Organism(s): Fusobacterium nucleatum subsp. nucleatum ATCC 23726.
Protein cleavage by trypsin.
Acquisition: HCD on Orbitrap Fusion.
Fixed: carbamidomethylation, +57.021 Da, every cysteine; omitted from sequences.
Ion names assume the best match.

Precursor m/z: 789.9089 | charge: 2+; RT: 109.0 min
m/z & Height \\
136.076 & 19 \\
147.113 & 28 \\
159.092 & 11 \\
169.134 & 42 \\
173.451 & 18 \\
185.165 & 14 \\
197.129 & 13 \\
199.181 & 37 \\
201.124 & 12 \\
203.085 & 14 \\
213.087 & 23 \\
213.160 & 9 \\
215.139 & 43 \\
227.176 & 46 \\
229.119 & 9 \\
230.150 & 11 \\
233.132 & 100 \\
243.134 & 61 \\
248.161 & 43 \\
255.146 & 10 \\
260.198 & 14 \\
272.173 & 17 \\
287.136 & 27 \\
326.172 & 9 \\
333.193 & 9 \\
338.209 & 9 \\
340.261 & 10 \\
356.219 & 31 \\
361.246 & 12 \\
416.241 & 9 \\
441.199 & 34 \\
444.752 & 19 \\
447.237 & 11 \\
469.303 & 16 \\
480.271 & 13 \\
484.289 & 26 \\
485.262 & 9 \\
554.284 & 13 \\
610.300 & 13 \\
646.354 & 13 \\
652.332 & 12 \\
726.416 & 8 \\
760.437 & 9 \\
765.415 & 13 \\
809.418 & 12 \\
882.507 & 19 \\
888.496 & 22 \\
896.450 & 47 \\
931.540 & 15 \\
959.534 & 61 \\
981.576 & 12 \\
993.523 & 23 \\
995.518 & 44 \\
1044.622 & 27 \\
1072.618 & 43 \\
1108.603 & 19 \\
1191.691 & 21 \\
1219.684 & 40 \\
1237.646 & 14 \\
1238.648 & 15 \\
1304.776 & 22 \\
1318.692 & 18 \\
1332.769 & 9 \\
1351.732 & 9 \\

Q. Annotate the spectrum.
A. 147.113 y1 +K, 260.198 y2 +I, 652.332 y5 +NYD, 765.415 y6 +L, 993.523 y8 +DI, 1318.692 y11 +PDI, 197.129 b2-CH4SO, 233.132 a2, 136.076 immonium Y

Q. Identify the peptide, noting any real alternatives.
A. M[+15.9949]IPDIDILNYDIK - confident
Further peaks fit a co-eluting peptide: RVLDYIAGAIFITK/2 at m/z 790.46, with 248.161 y2, 361.246 y3, 484.289 b4, 760.437 b6, 888.496 b8, 959.534 b9, 1072.618 b10, 1219.684 b11, 1332.769 b12